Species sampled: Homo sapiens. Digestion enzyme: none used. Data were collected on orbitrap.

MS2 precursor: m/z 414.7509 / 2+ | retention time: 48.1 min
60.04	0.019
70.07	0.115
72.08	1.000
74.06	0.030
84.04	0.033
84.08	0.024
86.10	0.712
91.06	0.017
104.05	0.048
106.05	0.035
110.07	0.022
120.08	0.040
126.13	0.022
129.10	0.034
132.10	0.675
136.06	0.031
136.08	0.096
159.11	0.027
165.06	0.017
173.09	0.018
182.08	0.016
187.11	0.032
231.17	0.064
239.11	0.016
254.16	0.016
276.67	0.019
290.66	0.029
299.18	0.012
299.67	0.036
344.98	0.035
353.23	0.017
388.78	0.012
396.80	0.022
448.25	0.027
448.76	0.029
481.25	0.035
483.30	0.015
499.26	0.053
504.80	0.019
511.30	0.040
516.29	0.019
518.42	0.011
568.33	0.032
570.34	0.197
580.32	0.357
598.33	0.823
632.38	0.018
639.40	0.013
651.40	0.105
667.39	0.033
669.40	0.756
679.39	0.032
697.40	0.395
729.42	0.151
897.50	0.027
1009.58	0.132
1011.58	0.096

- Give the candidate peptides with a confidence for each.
  VPRSASVL (almost certain, 99%)

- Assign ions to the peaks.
  132.10 = y1; 231.17 = y2; 632.38 = y6; 729.42 = y7; 353.23 = b3; 511.30 = b5; 598.33 = b6; 299.67 = b6++; 697.40 = b7; 580.32 = b6-H2O; 290.66 = b6-H2O++; 679.39 = b7-H2O; 483.30 = a5; 570.34 = a6; 669.40 = a7; 159.11 = int. SV-CO; 187.11 = int. SV; 254.16 = int. PR; 499.26 = int. PRSAS; 60.04 = immonium S; 70.07 = immonium P; 72.08 = immonium V; 86.10 = immonium L/I